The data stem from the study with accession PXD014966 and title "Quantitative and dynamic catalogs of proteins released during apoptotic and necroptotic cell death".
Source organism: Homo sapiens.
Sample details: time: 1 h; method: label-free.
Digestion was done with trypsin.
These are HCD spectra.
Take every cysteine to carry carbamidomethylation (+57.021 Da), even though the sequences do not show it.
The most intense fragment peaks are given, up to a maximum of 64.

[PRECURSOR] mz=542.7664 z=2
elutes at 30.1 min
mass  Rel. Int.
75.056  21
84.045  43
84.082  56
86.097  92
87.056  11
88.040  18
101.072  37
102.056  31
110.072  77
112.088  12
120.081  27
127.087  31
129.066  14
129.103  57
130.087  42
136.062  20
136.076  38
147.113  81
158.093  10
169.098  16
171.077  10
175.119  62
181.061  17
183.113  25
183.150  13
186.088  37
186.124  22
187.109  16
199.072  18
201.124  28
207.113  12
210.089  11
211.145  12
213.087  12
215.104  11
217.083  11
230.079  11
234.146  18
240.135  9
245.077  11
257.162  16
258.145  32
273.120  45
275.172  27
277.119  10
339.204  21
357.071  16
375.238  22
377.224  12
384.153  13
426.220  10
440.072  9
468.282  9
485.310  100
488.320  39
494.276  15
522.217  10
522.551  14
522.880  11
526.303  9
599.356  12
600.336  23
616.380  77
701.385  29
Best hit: [Gln->pyro-Glu]-QSGQTDPLQK
Estimated probability: 0.99
Modified residues: cyclisation to pyroglutamate on the N-terminus
Intensity explained: 47%
Species: Homo sapiens
Order not fixed by the main ion series: Q1-S2, G3-Q4, P7-L8
Marked peaks: 84.045 is a1, 84.082 is imm(K-NH3), 86.097 is imm(L/I), 88.040 is imm(D), 101.072 is imm(Q), 129.103 is y1-H2O, 130.087 is y1-NH3, 147.113 is y1, 171.077 is a2, 181.061 is b2-H2O, 199.072 is b2, 257.162 is y2-H2O, 258.145 is y2-NH3, 273.120 is int. SGQ, 275.172 is y2, 339.204 is int. PLQ, 384.153 is b4, 468.282 is y4-NH3, 485.310 is y4, 600.336 is y5, 701.385 is y6